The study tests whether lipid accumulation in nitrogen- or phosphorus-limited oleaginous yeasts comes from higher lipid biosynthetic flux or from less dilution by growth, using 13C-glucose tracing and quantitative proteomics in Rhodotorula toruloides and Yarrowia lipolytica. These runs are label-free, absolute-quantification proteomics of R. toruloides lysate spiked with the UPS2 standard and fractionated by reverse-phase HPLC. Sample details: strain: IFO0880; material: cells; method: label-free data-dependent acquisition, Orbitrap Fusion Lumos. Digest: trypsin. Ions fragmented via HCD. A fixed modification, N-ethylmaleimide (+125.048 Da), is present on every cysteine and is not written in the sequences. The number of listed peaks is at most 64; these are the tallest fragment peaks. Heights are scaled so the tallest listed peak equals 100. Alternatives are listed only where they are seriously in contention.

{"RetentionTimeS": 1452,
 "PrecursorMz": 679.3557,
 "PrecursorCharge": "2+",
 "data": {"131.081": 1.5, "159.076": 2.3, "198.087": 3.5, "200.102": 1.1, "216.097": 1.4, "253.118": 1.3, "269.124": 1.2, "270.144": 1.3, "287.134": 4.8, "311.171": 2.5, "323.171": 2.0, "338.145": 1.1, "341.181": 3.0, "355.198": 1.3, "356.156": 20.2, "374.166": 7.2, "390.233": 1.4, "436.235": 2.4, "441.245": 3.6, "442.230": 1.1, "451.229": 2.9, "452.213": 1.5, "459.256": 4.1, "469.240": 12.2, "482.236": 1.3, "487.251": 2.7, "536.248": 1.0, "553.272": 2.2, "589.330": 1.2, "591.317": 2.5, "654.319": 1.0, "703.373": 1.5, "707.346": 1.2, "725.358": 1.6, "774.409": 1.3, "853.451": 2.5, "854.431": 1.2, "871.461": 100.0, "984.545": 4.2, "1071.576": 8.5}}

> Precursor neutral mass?
1356.697 Da, calculated as (m/z − 1.00728) × 2.

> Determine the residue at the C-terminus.
K (lysine).

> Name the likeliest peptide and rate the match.
SAQSIPANAQATAK, 99%

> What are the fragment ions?
131.081 = a2, 159.076 = b2, 198.087 = internal-QS-18, 200.102 = internal-AQ, 216.097 = internal-QS, 269.124 = b3-18, 287.134 = b3, 356.156 = b4-18, 374.166 = b4, 390.233 = y4, 436.235 = y9(2+), 459.256 = a5, 469.240 = b5-18, 482.236 = internal-PANAQ, 487.251 = b5, 553.272 = internal-PANAQA, 589.330 = y6, 591.317 = y12-18(2+), 703.373 = y7, 774.409 = y8, 853.451 = y9-18, 854.431 = y9-17, 871.461 = y9, 984.545 = y10, 1071.576 = y11

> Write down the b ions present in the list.
b2, b3, b4 and b5.

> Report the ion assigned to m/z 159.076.
The ion b2 accounts for m/z 159.076: the first 2 residues (SA), charge 1+.

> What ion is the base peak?
The ion observed at m/z 871.461 is y9. It represents the last 9 residues (PANAQATAK), charge 1+.